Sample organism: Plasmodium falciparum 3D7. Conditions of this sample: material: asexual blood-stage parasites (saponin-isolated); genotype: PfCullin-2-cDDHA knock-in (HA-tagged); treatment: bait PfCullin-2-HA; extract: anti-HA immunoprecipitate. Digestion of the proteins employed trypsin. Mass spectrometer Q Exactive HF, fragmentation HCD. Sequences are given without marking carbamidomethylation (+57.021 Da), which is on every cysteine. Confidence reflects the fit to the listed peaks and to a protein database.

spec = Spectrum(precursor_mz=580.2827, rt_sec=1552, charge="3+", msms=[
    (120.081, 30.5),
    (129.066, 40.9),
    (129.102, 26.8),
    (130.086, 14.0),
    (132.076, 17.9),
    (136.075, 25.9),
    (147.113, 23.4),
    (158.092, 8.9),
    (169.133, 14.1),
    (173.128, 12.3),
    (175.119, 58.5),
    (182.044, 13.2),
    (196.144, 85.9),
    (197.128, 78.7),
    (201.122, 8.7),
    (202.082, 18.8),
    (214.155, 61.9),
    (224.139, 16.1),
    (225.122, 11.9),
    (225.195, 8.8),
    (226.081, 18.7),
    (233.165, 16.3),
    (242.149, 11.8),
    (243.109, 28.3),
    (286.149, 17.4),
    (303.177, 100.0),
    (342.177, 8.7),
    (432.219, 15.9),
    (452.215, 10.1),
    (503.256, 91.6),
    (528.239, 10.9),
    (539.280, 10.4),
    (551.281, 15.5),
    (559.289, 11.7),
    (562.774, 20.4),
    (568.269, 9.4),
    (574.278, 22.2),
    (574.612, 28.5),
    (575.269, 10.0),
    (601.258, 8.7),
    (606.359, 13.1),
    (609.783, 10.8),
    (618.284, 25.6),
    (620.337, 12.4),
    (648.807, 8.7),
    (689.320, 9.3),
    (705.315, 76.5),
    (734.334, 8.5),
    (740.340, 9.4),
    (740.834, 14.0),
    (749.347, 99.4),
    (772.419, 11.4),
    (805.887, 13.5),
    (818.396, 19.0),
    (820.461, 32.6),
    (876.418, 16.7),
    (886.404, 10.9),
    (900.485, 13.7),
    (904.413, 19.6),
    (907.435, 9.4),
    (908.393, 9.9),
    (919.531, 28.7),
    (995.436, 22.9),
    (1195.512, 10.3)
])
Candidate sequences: no reliable match
Observed mass: 1737.826 Da